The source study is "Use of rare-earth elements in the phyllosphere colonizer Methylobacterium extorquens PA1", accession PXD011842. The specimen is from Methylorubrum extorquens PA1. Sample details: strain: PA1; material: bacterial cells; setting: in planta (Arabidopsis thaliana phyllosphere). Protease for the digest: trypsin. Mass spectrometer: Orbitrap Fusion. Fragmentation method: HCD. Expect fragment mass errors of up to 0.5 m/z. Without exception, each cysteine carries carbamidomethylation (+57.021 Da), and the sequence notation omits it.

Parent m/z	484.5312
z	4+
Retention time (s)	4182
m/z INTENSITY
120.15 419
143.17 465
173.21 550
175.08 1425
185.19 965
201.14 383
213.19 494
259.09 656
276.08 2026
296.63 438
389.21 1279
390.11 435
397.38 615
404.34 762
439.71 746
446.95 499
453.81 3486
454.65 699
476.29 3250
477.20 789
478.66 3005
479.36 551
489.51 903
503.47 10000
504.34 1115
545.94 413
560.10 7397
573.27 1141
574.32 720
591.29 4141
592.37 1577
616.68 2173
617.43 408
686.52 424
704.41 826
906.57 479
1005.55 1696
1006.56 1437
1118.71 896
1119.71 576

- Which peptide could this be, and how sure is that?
  1. LVEHGRDVVILLDSITR, very high, 99%

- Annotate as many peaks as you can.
  y1 at 175.08 | a2 at 185.19 | b2 at 213.19 | y2-NH3 at 259.09 | y2 at 276.08 | y3 at 389.21 | y3 isotope at 390.11 | b7 2+ at 404.34 | b8 2+ at 453.81 | y4 at 476.29 | y4 isotope at 477.20 | b4 at 479.36 | b9 2+ at 503.47 | b10 2+ at 560.10 | y5-H2O at 573.27 | y5 at 591.29 | y5 isotope at 592.37 | b11 2+ at 616.68 | y6-H2O at 686.52 | y6 at 704.41 | b8 at 906.57 | b9 at 1005.55 | b10 at 1118.71 | b10 isotope at 1119.71